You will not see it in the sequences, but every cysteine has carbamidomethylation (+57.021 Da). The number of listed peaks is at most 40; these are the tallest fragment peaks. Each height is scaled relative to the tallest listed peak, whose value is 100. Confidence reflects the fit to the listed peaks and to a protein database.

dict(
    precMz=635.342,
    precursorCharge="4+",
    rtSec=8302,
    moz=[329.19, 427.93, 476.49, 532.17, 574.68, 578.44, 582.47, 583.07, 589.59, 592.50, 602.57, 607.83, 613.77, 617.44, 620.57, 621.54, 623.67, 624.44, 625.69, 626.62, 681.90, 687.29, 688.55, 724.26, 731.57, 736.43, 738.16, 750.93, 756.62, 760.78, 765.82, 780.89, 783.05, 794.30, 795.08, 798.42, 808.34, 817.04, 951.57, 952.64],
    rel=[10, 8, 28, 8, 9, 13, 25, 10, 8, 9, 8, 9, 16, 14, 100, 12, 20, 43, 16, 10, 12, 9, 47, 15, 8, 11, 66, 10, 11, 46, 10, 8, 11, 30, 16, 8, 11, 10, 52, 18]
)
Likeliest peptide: (+43.01)-ERRGDYLGGTVQVIPHITNELK - 0.30
Fragment assignments: {"427.93": "y7 2+", "951.57": "y8", "476.49": "y8 2+", "582.47": "y10 2+", "329.19": "b2", "574.68": "b10 2+", "624.44": "b11 2+", "688.55": "b12 2+", "738.16": "b13 2+", "760.78": "b20 3+", "798.42": "b21 3+", "794.30": "b14 2+ or y15-H2O 2+", "952.64": "y8 iso1"}

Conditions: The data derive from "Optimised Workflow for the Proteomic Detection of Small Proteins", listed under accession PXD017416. The sample derives from Bacillus subtilis subsp. subtilis str. 168. Sample conditions: strain: 168 trp+; material: cells; extract: Lys-C digest; method: LTQ Orbitrap Elite, CID. Fragmentation mode: CID. Fragment tolerance: 0.5 m/z.